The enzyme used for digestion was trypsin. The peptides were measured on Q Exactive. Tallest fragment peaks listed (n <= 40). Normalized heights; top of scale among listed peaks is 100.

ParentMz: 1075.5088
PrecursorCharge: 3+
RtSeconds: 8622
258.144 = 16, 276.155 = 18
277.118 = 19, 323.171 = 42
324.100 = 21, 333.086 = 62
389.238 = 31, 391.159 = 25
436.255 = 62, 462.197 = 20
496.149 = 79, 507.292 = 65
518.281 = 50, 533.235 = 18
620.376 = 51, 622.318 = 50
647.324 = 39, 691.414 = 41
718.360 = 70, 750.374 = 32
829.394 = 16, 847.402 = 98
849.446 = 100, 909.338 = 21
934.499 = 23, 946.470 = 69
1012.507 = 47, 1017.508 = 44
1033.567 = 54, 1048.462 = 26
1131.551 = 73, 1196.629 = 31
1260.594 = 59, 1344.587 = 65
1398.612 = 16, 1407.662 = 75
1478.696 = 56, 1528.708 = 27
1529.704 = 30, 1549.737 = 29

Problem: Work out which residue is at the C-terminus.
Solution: Lysine [K].

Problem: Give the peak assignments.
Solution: 847.40 (y7), 496.15 (internal YC(+57.02)GD), 1407.66 (y12), 1131.55 (y10), 718.36 (y6), 946.47 (y8), 507.29 (b5), 436.26 (internal LPPQ), 333.09 (internal C(+57.02)GD), 1260.59 (y11), 1478.70 (y13), 1033.57 (b11), 620.38 (b6), 622.32 (internal PPQIAN(+0.98)), 518.28 (y4), 1017.51 (y9), 323.17 (internal PPQ), 691.41 (b7), 647.32 (y5), 1196.63 (b12), 389.24 (y3), 1529.70 (b15 isotope), 1549.74 (y14), 1528.71 (b15), 391.16 (internal FEN), 934.50 (b10), 324.10 (internal YC(+57.02)), 462.20 (internal AFEN), 277.12 (internal FE), 276.16 (y2), 258.14 (y2-18), 829.39 (y7-18)

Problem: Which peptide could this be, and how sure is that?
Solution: ALPPQIAN(+0.98)GAVYC(+57.02)GDFAAFENAVEAEELEK
Certainty: 0.90

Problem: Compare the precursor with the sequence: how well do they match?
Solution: The calculated m/z is 1075.5079, so the error is +0.8 ppm.